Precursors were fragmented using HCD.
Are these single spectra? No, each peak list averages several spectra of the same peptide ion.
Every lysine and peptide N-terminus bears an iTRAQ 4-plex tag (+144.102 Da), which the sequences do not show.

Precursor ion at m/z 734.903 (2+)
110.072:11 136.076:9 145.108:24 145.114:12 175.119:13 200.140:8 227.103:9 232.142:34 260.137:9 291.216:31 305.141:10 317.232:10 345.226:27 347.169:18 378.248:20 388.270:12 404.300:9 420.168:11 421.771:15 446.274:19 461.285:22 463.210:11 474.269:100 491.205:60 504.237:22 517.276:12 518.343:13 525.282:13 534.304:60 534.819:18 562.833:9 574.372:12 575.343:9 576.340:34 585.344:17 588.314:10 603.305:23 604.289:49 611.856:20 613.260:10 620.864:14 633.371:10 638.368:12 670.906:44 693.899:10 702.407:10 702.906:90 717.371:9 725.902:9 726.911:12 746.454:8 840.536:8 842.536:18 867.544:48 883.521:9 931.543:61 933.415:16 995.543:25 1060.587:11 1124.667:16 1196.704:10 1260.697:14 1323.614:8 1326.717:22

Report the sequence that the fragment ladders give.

At charge 2+, a precursor m/z of 734.903 gives a neutral mass of 1467.791 Da.

Reading from the C-terminal end, the y series starts at water plus a proton (19.018):
y1 291.216: +272.198 = K(+144.10)
y2 378.248: +87.032 = S
y3 525.282: +147.034 = M(+15.99)
y4 638.368: +113.086 = L/I
y? 995.543: +357.175 = a gap that this step does not resolve
Last y ion to MH+: 473.26 = a gap that this step does not resolve

b ions in order from the N-terminus, measured from a proton (1.007):
b1 232.142: +231.135 = S with the terminal +144.10
b2 345.226: +113.084 = L/I
b3 474.269: +129.043 = E

Sequence with mass gaps: SLE[gap 357.175]LM(ox)SK. Leu and Ile weigh the same, so both are written L.

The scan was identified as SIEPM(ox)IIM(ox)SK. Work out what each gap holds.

357.175 = PM(ox)I (calculated 357.172)
The whole peptide comes to 1467.792 Da, against 1467.791 measured.

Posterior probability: 99%
Matched peaks:
cleaved tag 145.108
b1 232.142
y1 291.216
a2 317.232
b2 345.226
y2 378.248
a3 446.274
y3-CH4SO 461.285
b3 474.269
y3 525.282
y4-CH4SO 574.372
y4 638.368
prec-CH4SO^2+ 702.906
prec-H2O^2+ 725.902
y7-CH4SO 931.543
y7 995.543
y8-CH4SO 1060.587